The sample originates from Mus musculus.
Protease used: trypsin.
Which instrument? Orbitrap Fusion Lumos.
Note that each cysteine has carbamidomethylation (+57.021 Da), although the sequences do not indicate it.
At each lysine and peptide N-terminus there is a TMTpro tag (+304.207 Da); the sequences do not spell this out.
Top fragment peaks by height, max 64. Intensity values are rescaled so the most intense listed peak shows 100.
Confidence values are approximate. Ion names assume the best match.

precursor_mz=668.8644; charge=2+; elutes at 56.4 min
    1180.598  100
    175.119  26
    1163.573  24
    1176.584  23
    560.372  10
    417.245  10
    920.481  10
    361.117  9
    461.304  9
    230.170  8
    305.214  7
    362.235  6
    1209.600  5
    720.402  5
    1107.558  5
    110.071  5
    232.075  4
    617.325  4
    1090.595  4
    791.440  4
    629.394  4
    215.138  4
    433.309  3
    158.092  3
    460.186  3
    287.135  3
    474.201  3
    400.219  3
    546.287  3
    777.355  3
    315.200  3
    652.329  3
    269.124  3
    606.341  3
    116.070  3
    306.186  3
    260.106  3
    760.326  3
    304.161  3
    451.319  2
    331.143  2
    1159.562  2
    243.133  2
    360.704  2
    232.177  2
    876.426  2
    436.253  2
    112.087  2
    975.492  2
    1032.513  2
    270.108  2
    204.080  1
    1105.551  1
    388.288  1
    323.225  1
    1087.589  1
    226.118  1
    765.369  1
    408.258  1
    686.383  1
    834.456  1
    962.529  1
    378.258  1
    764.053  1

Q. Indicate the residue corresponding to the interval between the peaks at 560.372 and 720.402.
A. The residue matching the gap of 160.030 is cysteine (C) with carbamidomethylation, residue mass 160.031.

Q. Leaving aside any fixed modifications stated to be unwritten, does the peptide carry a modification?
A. No.

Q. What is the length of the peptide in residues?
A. Residue count: 9.

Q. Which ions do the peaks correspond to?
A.
* 175.119 = y1
* 304.161 = y2
* 417.245 = y3
* 546.287 = y4
* 617.325 = y5
* 777.355 = y6
* 876.426 = y7
* 975.492 = y8
* 362.235 = b1
* 461.304 = b2
* 560.372 = b3
* 720.402 = b4
* 791.440 = b5
* 920.481 = b6
* 158.092 = y1-NH3
* 287.135 = y2-NH3
* 400.219 = y3-NH3
* 760.326 = y6-NH3
* 433.309 = a2
* 331.143 = VCA internal
* 361.117 = CAE internal
* 460.186 = VCAE internal
* 474.201 = CAEI internal
* 112.087 = Imm-R-NH3
* 305.214 = whole tag

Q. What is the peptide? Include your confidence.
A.
1) GVVCAEIER | 0.99

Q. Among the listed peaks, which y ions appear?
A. y1, y2, y3, y4, y5, y6, y7 and y8.

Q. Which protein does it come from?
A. CCAAT/enhancer-binding protein zeta (Cebpz, A0A0R4J046), residues 418 to 426.